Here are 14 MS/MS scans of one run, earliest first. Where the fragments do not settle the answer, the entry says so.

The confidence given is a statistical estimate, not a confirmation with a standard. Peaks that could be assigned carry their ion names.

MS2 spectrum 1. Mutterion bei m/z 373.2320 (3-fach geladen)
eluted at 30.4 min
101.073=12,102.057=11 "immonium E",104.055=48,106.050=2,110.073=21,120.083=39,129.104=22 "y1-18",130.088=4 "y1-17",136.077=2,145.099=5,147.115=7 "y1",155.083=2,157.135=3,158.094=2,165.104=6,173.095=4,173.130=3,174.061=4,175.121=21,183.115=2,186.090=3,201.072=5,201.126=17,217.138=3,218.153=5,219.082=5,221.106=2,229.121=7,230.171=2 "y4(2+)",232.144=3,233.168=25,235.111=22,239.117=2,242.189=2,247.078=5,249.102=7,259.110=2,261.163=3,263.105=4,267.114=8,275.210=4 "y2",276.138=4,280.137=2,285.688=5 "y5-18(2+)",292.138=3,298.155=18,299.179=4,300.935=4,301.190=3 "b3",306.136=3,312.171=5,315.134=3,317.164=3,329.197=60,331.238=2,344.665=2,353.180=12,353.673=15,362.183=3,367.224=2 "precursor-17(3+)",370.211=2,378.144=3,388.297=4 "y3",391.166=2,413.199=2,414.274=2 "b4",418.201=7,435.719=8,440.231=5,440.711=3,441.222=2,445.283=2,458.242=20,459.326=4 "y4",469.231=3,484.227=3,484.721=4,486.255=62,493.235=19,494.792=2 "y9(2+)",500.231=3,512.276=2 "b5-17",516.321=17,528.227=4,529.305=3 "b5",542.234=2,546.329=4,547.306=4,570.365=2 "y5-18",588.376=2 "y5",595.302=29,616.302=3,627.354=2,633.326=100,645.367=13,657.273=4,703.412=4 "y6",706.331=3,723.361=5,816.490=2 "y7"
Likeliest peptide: KTALDEALKK as its M+1 isotope
Certainty: highly likely
Matched intensity: 10%
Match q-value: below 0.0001
Residues the ladder does not order: T2-A3

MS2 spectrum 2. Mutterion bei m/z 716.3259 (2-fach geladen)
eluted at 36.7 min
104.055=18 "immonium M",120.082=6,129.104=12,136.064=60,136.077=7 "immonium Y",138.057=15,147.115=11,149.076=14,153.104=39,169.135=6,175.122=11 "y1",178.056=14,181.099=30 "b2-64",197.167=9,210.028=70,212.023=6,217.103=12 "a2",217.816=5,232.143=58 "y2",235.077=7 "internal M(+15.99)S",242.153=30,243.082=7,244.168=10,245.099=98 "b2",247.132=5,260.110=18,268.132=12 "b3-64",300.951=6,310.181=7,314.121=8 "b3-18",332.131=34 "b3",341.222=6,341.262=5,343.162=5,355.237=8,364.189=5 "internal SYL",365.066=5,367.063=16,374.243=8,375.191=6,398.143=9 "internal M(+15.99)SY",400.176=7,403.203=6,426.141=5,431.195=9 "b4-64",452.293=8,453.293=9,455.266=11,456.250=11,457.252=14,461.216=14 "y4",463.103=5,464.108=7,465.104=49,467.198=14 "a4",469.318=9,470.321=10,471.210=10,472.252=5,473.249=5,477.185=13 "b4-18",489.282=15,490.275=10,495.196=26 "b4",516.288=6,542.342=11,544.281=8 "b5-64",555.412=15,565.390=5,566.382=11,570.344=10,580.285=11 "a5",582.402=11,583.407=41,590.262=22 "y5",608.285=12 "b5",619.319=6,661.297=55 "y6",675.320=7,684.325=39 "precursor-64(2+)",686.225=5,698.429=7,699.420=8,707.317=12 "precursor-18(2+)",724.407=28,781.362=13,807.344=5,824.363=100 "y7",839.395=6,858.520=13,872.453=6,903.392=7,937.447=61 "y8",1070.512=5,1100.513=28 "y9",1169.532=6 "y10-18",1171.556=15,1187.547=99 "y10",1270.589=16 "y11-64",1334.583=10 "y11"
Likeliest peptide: PM(+15.99)SYLYAENDGR
Certainty: almost certain
Matched intensity: 51%
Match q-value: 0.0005
Residues the ladder does not order: N9-D10

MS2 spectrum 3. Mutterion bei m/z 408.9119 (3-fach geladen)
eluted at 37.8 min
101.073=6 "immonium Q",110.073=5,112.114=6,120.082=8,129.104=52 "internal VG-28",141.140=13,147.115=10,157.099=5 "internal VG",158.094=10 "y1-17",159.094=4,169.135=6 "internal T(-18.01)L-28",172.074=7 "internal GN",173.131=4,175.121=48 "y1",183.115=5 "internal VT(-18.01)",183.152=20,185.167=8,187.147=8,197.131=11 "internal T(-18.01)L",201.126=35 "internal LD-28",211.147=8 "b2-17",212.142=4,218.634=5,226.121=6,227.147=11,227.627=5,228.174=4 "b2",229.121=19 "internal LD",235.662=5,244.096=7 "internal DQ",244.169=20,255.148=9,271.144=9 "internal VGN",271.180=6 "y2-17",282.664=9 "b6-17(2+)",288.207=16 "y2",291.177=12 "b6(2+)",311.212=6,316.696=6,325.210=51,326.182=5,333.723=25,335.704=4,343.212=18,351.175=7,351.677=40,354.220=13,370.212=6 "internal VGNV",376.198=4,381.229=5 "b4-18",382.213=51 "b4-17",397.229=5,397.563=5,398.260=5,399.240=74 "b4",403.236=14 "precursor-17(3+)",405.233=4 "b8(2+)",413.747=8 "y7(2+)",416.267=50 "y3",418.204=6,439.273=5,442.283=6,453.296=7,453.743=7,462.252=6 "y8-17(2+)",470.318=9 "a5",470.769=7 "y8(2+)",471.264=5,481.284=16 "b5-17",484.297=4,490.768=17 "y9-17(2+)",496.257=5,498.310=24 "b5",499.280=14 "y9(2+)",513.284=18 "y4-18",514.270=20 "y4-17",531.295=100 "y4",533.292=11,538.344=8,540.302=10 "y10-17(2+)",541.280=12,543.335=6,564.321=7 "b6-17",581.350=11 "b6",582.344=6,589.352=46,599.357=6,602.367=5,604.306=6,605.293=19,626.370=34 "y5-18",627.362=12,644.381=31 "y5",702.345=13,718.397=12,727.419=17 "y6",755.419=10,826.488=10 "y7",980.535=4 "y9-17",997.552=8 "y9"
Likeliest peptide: KVGNVT(-18.01)LDQIR
Certainty: highly likely
Matched intensity: 60%
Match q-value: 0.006
Residues the ladder does not order: K1-V2

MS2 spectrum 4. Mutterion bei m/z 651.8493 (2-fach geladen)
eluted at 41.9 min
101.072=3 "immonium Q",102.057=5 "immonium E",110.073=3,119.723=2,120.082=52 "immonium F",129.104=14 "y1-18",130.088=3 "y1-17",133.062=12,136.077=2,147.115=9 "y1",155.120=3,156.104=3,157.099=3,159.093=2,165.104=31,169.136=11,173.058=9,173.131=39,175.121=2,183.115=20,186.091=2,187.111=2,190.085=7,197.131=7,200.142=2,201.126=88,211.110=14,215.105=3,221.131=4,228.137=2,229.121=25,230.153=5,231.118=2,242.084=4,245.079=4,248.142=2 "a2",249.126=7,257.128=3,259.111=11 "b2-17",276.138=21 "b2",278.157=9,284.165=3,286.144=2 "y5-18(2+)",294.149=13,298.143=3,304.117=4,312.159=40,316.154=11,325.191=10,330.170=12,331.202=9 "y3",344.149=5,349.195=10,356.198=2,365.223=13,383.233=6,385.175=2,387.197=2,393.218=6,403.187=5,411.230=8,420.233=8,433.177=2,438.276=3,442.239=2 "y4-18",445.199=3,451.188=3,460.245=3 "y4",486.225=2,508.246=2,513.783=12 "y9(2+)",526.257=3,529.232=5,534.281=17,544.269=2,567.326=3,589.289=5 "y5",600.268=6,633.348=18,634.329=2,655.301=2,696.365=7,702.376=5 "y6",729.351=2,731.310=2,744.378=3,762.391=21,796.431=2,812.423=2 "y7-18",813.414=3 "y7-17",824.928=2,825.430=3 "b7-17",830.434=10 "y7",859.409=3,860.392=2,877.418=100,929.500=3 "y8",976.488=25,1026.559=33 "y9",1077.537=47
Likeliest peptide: FQPVQIEEPSK as its M+1 isotope
Certainty: almost certain
Matched intensity: 21%
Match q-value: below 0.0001
Residues the ladder does not order: F1-Q2, P9-S10

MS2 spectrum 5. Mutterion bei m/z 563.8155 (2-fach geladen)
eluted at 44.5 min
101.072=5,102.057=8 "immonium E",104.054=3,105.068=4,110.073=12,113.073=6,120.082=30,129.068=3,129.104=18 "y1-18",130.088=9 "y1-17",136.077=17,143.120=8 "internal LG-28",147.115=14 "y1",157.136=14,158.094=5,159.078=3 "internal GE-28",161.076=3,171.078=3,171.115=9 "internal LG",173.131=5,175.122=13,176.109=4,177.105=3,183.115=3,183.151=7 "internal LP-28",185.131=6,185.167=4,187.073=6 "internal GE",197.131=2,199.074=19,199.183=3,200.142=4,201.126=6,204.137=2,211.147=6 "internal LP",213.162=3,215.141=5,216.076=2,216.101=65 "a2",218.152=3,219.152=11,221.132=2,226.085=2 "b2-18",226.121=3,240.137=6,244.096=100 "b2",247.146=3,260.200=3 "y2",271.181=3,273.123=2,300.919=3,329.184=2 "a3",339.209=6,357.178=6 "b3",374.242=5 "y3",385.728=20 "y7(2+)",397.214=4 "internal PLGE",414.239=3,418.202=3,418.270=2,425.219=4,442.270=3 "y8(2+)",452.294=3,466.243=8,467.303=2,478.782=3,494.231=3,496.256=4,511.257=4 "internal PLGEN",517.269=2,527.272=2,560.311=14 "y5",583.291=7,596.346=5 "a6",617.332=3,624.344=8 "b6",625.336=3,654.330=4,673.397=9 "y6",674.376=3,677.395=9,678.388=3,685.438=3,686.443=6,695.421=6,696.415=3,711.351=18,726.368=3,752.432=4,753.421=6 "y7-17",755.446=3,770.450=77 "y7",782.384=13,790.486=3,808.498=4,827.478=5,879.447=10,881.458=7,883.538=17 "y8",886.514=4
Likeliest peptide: (+57.02)-GELPLGENLK
Certainty: more likely than not
Close rivals: GE(+57.02)LPLGENLK (less likely)

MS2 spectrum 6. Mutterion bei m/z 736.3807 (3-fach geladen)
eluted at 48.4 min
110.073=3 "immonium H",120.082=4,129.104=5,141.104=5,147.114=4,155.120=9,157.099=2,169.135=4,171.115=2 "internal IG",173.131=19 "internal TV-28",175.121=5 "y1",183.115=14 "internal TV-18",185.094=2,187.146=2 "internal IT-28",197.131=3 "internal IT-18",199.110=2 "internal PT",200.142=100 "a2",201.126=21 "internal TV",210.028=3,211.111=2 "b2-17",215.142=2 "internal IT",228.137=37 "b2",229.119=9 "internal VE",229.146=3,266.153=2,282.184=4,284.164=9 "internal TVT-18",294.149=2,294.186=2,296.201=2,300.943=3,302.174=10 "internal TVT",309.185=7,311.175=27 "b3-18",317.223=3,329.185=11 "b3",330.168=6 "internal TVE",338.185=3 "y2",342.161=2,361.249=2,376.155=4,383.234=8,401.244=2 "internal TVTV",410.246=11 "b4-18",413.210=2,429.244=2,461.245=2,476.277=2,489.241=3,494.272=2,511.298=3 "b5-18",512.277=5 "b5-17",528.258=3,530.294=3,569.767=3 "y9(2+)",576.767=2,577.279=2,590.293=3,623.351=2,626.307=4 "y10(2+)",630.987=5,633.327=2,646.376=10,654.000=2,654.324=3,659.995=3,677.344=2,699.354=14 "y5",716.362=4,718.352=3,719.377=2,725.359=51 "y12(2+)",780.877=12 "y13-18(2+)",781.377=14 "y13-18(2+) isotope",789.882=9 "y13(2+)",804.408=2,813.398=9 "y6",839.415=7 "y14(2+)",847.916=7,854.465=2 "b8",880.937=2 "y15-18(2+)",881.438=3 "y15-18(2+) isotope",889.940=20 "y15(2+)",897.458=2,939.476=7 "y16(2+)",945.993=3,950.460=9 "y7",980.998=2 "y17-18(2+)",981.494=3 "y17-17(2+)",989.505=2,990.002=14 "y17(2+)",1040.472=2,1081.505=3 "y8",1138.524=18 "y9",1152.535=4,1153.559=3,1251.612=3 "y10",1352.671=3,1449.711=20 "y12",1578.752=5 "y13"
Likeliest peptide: NITVTVEPTIGMHNPTYYR as its M+1 isotope
Certainty: almost certain
Matched intensity: 76%
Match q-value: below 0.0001
Protein: 23S rRNA (Uracil(1939)-C(5))-methyltransferase RlmD (rlmD, A0AB35FXE6)
Residues the ladder does not order: N1-I2, P15-Y17

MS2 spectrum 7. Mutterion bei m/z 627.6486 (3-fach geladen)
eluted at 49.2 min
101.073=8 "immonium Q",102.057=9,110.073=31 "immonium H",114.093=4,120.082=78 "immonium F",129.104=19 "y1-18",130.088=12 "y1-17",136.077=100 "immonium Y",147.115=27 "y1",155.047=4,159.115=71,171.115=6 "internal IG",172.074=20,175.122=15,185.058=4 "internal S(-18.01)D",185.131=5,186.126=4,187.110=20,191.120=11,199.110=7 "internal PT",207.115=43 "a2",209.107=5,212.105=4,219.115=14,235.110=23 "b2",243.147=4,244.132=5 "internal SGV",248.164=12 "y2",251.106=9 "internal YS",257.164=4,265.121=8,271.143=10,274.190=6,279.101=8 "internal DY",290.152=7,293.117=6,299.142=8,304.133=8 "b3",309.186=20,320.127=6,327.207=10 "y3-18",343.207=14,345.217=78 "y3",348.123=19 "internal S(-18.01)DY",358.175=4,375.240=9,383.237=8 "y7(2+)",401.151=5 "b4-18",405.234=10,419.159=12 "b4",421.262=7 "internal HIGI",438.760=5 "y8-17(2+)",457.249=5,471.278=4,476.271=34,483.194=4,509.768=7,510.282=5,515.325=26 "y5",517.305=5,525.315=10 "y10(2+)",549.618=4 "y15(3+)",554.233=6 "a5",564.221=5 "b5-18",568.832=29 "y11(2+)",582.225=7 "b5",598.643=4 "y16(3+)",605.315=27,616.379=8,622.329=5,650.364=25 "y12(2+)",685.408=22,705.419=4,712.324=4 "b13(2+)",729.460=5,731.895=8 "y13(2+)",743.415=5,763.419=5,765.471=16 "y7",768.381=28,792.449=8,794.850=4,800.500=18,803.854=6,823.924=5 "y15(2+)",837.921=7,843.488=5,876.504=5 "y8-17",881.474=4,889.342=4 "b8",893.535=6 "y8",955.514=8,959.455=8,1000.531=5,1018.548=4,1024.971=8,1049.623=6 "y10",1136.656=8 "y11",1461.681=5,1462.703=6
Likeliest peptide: SFS(-18.01)DYYSGVQHIGIPTK
Certainty: about even
Close rivals: SFSD(-18.01)YYSGVQHIGIPTK (about even)

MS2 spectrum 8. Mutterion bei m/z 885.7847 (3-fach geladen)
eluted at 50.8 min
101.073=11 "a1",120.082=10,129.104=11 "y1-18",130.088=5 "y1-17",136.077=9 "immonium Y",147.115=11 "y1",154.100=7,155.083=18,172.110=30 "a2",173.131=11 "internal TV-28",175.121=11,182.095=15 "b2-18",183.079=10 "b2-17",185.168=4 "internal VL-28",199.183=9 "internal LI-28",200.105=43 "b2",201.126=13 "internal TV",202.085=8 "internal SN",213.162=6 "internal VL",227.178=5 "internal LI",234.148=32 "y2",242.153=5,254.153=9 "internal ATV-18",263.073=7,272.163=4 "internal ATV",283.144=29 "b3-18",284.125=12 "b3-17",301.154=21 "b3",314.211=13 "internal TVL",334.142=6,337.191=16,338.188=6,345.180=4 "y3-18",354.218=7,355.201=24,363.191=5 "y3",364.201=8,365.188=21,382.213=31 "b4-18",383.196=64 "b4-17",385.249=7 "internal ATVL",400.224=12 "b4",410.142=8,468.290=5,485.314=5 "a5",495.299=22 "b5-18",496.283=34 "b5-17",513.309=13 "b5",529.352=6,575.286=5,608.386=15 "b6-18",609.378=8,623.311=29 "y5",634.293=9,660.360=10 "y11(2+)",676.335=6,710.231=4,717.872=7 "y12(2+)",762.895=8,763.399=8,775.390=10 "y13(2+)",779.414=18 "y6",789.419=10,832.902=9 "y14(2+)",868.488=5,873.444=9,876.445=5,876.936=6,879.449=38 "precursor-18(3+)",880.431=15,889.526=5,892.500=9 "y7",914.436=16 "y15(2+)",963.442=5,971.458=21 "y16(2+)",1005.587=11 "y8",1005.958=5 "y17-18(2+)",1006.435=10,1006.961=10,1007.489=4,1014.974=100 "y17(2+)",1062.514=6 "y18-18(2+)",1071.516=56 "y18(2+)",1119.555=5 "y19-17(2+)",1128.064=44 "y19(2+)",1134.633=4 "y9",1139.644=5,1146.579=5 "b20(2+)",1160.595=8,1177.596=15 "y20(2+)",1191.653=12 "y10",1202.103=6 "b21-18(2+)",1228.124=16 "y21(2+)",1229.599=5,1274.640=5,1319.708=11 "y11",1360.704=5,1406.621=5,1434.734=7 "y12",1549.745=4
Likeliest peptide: QATVLISNYDDDQGELLRPYESK as its M+1 isotope
Certainty: almost certain
Matched intensity: 75%
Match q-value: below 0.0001
Residues the ladder does not order: Q1-A2, P19-Y20

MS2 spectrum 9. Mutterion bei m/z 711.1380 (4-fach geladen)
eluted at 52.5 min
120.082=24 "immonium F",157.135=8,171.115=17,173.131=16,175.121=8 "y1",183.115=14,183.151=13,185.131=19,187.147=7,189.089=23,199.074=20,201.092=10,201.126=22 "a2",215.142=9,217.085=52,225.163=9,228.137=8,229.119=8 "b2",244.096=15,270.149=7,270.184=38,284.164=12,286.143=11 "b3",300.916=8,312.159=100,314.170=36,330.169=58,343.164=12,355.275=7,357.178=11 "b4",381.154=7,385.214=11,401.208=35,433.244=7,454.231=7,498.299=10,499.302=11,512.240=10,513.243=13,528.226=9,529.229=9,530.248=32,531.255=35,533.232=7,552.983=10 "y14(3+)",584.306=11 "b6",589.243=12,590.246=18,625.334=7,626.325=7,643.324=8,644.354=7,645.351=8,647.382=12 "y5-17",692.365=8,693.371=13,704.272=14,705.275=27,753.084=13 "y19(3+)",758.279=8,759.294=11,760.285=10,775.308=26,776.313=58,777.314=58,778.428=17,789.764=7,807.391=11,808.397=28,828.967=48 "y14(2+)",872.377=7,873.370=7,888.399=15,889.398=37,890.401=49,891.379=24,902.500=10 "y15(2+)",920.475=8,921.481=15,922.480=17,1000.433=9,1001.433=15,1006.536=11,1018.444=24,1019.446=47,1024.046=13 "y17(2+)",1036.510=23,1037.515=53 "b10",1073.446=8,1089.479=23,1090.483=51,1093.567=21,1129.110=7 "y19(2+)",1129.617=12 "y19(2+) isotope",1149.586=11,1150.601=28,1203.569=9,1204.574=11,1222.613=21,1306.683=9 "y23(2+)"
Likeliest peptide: IDGAVQPIDQFPQTTHVESITIFKR as its M+1 isotope
Certainty: about even

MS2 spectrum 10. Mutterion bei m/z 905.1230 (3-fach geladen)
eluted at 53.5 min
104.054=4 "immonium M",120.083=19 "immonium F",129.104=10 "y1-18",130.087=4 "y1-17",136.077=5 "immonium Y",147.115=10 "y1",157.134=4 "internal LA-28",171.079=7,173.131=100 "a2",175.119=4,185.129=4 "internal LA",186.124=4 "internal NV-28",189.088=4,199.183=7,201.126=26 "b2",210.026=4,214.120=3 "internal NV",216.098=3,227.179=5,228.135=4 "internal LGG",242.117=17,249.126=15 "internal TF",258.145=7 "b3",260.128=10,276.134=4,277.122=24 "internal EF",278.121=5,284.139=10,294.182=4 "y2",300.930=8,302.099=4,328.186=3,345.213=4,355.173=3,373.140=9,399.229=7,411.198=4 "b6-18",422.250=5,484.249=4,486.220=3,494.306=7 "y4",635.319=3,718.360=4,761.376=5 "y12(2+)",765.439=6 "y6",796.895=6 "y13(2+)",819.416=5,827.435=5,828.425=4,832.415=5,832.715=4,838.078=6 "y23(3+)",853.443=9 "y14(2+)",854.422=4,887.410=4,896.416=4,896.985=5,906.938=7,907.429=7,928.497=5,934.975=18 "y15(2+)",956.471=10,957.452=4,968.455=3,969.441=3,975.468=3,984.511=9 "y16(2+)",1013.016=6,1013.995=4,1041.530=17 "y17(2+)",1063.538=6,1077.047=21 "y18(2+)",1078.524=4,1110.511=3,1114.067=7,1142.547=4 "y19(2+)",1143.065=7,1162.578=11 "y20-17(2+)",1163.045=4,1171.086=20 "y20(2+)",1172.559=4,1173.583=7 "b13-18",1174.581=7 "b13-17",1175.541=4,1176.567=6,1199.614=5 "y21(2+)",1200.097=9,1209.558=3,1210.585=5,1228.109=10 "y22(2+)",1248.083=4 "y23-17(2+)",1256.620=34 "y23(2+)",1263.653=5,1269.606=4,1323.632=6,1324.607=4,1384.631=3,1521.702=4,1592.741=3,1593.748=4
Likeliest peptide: SLGGGGMANVYLAHDEFLDRDVTFK as its M+1 isotope
Certainty: almost certain
Matched intensity: 59%
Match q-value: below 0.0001
Residues the ladder does not order: S1-L2, H14-D19, R20-D21, V22-T23

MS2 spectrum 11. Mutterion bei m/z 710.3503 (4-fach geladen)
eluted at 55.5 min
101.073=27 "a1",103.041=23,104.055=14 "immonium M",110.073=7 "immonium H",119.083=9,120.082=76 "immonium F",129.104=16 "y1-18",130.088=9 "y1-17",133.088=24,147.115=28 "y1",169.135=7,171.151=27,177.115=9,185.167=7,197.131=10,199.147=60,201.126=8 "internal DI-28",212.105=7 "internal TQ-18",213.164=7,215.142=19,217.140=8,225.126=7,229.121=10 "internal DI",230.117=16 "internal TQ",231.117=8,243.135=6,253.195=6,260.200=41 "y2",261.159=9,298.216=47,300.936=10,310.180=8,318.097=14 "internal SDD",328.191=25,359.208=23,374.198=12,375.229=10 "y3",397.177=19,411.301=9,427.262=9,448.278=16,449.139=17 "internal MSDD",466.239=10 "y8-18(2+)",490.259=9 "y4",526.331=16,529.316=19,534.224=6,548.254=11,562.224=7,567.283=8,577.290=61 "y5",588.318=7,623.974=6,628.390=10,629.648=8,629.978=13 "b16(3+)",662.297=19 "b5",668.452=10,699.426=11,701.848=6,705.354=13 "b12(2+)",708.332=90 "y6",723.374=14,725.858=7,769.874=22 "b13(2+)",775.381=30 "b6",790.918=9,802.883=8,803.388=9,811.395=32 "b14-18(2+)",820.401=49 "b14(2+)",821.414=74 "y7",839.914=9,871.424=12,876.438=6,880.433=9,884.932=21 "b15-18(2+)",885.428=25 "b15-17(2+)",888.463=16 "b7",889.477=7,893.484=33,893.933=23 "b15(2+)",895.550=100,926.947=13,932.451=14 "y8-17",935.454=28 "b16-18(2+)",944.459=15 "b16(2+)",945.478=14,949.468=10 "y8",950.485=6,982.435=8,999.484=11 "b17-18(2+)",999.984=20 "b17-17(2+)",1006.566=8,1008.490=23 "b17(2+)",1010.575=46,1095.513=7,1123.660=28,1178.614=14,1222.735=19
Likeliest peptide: QDRDFILGPTHEETFTQLMSDDIK as its M+2 isotope
Certainty: almost certain
Matched intensity: 50%
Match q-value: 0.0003
Residues the ladder does not order: Q1-F5, G8-E12

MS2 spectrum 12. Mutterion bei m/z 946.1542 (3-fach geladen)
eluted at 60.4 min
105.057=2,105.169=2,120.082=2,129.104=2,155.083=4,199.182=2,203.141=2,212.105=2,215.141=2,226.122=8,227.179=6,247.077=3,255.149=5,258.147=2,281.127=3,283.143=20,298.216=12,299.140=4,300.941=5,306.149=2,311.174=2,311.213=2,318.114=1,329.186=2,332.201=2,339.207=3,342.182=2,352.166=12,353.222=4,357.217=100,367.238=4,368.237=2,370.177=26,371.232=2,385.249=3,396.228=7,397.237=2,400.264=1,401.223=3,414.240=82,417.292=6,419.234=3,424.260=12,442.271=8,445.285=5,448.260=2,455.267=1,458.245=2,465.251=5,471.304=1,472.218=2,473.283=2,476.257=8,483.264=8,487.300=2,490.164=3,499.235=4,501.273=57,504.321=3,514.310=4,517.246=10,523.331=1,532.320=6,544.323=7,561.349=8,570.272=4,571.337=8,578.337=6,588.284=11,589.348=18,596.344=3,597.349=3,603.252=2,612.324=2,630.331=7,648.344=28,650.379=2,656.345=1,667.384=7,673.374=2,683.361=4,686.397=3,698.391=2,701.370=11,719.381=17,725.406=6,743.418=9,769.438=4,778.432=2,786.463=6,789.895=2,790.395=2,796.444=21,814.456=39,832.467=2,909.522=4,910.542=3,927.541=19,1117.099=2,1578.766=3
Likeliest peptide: unknown

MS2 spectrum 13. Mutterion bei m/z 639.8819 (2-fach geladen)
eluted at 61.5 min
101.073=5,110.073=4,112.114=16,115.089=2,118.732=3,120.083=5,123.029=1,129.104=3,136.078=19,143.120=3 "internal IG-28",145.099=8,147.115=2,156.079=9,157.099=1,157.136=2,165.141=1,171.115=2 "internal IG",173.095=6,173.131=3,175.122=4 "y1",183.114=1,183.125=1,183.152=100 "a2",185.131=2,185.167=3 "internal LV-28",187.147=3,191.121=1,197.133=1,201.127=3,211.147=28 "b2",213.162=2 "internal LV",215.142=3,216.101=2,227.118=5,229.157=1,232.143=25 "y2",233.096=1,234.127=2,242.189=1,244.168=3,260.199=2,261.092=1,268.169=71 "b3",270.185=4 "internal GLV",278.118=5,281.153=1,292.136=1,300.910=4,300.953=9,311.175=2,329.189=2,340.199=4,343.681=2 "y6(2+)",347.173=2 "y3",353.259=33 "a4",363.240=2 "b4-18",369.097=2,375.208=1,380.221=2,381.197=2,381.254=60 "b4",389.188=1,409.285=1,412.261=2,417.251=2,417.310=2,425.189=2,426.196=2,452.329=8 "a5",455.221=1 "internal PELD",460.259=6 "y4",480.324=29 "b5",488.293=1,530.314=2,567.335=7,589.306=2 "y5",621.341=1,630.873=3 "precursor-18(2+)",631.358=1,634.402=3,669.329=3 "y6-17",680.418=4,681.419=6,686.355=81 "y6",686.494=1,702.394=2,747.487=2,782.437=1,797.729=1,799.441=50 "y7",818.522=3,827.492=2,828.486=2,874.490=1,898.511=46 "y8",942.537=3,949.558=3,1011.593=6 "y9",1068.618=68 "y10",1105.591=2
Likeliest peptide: (+26.02)-AIGLVIPELDGR
Certainty: highly likely
Matched intensity: 74%
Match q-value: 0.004
Residues the ladder does not order: A1-I2

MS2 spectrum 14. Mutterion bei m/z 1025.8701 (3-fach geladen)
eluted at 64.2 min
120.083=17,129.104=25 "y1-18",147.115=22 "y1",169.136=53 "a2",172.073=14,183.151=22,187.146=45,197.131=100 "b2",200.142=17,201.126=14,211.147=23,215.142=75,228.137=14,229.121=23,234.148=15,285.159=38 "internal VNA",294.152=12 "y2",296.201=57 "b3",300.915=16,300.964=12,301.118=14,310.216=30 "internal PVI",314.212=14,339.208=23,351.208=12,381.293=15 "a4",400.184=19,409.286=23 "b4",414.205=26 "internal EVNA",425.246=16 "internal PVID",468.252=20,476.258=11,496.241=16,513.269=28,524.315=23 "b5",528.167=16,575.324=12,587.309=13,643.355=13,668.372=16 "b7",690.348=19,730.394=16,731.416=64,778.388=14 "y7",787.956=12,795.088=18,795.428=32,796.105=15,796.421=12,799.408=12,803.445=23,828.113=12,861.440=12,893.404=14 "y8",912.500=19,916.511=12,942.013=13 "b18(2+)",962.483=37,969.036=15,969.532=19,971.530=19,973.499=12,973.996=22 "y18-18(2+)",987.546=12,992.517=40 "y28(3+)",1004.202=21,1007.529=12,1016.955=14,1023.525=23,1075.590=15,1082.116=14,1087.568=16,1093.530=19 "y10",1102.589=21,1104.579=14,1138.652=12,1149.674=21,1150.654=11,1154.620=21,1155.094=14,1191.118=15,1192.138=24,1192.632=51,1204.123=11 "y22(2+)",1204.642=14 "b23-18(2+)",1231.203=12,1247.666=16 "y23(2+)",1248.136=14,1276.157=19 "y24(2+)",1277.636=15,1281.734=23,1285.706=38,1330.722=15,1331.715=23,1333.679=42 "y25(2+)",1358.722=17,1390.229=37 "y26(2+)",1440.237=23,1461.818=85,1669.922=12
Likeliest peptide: VPVIDGSVTELTATLEKEVTVDEVNAAM(+15.99)K as its M+1 isotope
Certainty: highly likely
Matched intensity: 32%
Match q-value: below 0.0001
Residues the ladder does not order: V8-E18, T20-V21, E23-A27

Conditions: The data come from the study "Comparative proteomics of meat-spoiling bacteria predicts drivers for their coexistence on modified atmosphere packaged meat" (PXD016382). The sample was digested using trypsin. Acquisition: HCD on Q Exactive HF-X.